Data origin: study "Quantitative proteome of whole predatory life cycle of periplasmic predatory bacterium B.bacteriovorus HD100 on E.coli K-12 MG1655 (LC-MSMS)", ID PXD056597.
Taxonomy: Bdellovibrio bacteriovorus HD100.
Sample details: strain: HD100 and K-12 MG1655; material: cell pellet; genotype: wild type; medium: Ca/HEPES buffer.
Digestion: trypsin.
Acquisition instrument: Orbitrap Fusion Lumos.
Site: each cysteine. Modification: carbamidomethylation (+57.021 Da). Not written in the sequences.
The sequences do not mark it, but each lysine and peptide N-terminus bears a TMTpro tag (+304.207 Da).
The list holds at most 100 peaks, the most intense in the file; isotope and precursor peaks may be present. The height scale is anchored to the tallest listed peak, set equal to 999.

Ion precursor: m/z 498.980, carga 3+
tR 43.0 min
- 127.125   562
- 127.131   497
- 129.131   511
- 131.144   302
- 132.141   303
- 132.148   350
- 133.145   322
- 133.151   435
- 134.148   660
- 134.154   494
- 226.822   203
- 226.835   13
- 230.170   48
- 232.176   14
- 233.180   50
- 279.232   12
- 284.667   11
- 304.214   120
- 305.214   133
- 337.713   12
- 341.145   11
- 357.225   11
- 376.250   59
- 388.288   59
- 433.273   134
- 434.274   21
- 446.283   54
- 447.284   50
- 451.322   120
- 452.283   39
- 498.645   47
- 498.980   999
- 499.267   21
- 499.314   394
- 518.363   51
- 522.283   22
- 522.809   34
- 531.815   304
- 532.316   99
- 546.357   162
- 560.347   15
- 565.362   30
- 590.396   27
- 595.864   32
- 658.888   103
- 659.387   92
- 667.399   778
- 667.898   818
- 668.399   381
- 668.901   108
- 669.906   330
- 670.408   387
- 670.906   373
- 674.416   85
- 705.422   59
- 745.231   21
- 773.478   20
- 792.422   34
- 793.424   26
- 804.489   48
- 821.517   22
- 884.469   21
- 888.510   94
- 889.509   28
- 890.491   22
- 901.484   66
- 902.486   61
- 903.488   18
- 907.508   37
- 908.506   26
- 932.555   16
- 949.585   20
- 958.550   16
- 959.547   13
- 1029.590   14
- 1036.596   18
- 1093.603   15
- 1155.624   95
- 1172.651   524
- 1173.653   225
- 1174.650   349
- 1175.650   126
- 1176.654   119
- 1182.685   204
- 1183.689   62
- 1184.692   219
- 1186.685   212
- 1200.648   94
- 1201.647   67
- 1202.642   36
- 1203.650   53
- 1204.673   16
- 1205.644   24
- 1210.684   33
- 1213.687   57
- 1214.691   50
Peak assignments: y1 = 451.322, y2 2+ = 304.214, y4 = 821.517, y5 = 949.585, y7 2+ = 560.347, b1 = 376.250, b2 = 433.273, b3 = 546.357, b4 = 674.416, b5 = 773.478, b6 = 888.510, b7 2+ = 522.809, y2-NH3 = 590.396, y3-NH3 = 705.422, y4-NH3 = 804.489, y5-NH3 = 932.555, a3 = 518.363, parent 3+ = 498.980, tag ion = 305.214, reporter ion = 127.125, reporter ion = 127.131, reporter ion = 129.131, reporter ion = 131.144, reporter ion = 132.141, reporter ion = 132.148, reporter ion = 133.145, reporter ion = 133.151, reporter ion = 134.148, reporter ion = 134.154, b2 13C = 434.274, parent 3+ 13C = 499.314, b6 13C = 889.509
Possible sequences:
1. AGIQVDRK [almost certain]
Modified residues: only the fixed ones; Calculated monoisotopic mass: 1493.9175 Da; Backbone bonds with an ion: 7 of 7; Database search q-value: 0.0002; Species: Bdellovibrio bacteriovorus